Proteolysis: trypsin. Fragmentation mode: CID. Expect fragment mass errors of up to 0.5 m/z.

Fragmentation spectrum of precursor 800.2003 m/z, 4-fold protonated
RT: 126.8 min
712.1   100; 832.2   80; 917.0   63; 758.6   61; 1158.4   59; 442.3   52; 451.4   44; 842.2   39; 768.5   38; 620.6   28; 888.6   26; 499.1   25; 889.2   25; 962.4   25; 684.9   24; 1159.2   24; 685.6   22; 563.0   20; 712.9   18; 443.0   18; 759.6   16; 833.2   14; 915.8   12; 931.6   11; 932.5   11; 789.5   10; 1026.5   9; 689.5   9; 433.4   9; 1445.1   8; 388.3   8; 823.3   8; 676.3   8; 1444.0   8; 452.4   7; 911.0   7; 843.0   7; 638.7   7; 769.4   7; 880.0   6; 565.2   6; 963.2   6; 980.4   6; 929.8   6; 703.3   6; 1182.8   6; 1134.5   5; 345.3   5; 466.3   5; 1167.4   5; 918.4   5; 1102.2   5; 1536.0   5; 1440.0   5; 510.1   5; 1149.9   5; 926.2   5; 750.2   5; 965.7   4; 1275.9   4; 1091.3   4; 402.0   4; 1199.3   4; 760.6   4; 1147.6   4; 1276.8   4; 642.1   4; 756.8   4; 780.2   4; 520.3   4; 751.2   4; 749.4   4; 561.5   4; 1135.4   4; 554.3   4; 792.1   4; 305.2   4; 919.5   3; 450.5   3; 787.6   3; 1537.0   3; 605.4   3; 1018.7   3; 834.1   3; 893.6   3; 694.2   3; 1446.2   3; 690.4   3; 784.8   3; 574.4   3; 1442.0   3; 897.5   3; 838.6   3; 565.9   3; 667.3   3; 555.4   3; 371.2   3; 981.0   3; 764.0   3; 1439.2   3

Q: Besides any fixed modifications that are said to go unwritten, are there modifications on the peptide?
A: Reportable modification: yes; a TMTpro tag on the N-terminus, a TMTpro tag on K17 and a TMTpro tag on K18.

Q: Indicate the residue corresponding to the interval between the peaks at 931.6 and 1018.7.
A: Between the peaks lies a gap of 87.1, matching serine (S), for which the residue mass is 87.0.

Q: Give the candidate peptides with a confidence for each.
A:
1) [TMTpro]-QQQLESEQFLFFEDQLK[TMTpro]K[TMTpro]: 99%

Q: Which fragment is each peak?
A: 433.4 (b1 or y1-H2O); 442.3 (y2++); 451.4 (y1); 452.4 (y1 isotope); 499.1 (y3++); 561.5 (b2); 563.0 (y4++); 620.6 (y5++); 689.5 (b3); 690.4 (b3 isotope); 712.1 (b9++); 758.6 (y7++); 768.5 (b10++); 832.2 (y8++); 842.2 (b11++); 888.6 (y9++); 915.8 (b12++); 931.6 (b5); 962.4 (y10++); 1018.7 (b6); 1026.5 (y11++); 1147.6 (b7); 1158.4 (b16++); 1536.0 (b10); 1537.0 (b10 isotope)

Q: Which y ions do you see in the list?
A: y1, y2, y3, y4, y5, y7, y8, y9, y10 and y11.

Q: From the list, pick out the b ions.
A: b2, b3, b5, b6, b7, b9, b10, b11, b12 and b16.

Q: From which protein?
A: AMSH-like protease (STAMBPL1, Q96FJ0), residues 169 to 186.

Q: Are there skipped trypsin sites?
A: The sequence shows 1: after K17.